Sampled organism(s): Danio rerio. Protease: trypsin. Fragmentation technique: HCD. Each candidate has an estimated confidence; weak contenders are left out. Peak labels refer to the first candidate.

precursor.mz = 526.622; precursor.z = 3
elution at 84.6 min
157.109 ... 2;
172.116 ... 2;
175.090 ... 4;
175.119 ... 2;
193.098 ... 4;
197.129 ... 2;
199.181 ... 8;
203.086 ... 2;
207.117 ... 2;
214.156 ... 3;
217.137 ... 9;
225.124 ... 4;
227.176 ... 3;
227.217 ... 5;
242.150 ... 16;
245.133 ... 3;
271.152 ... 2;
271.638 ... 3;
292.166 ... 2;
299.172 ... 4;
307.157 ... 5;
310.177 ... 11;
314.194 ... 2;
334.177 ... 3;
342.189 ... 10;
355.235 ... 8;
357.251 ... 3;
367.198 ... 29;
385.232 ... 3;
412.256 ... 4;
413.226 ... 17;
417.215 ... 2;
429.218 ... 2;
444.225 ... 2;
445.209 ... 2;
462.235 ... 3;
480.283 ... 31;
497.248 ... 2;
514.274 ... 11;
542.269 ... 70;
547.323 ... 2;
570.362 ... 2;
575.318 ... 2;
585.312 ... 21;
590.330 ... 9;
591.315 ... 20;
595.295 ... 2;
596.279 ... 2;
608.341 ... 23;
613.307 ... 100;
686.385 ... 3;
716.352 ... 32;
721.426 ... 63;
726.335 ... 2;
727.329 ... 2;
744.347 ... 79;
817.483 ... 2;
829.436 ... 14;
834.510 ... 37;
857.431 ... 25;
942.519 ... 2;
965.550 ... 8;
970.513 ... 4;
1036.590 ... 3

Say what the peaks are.
310.177: y(2) +YK
367.198: y(3) +G
480.283: y(4) +L
608.341: y(5) +Q
721.426: y(6) +L
834.510: y(7) +L
965.550: y(8) +M
1036.590: y(9) +A
271.152: b(2) +RN
342.189: b(3) +A
413.226: b(4) +A
207.117: b(4)^2
542.269: b(5) +E
271.638: b(5)^2
613.307: b(6) +A
307.157: b(6)^2
744.347: b(7) +M
857.431: b(8) +L
429.218: b(8)^2
970.513: b(9) +L
292.166: y(2)-H2O
591.315: y(5)-NH3
817.483: y(7)-NH3
595.295: b(6)-H2O
596.279: b(6)-NH3
726.335: b(7)-H2O
314.194: a(3)
385.232: a(4)
514.274: a(5)
585.312: a(6)
716.352: a(7)
829.436: a(8)
942.519: a(9)
175.090: int(AM-CO)
199.181: int(LL-CO)
203.086: int(AM)
214.156: int(LQ-CO)
217.137: int(ML-CO)
227.176: int(LL)
242.150: int(LQ)
245.133: int(ML)
299.172: int(QLG)
334.177: int(LGY)
355.235: int(LLQ)
412.256: int(LQLG)
445.209: int(EAML)
462.235: int(QLGY)

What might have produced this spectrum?
1) RNAAEAMLLQLGYK, probability 99%